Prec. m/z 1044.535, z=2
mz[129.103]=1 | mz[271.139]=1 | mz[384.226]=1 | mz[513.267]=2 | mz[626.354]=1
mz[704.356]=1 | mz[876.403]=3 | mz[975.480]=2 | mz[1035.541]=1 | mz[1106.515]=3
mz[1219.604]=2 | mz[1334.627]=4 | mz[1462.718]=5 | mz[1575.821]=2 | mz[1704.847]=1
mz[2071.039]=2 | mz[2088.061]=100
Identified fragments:
ion	m/z
a2	129.103
b3	271.139
b4	384.226
b5	513.267
b6	626.354
y6	704.356
y8	876.403
y9	975.480
parent-H2O++	1035.541
y10	1106.515
y11	1219.604
y12	1334.627
y13	1462.718
y14	1575.821
y15	1704.847
parent	2088.061
Rank 1: VGNIEIKDLMVGDEASELR
Conf.: 0.99
PTMs: none
Molecular formula: C88H150N24O32S
Calculated mass: 2087.0569 Da
Matched intensity: 98%
Bonds covered: 10 of 18
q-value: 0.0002
Protein: Actin-related protein 2 (ACTR2, P61160)
Protein positions: 47-65
Species: Homo sapiens
Residues whose order the peaks leave open: V1-N3, G12-D13, E14-R19

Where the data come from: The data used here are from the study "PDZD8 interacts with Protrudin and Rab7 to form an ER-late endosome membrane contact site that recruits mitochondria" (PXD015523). The biological source of the sample is Homo sapiens. The sample: strain: HCT116; material: cells; treatment: DSP crosslinking; extract: immunoprecipitation, on-bead tryptic digest. The peptides result from digestion with trypsin. Instrument = Q Exactive Plus. Fragment peaks have been charge-reduced to 1+ wherever their charge could be determined.